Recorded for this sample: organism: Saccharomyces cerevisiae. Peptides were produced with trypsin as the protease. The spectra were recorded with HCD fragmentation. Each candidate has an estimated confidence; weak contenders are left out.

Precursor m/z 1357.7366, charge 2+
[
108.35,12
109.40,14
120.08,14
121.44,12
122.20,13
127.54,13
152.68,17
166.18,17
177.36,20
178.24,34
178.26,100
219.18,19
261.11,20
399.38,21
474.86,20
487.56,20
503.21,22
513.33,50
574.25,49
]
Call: (pyro)-QYDLAIELENKLDGIYVGIAPLVGK (low)
Precursor neutral mass: 2713.459 Da
Fragment annotation: 503.21 b4, 513.33 y5, 574.25 b5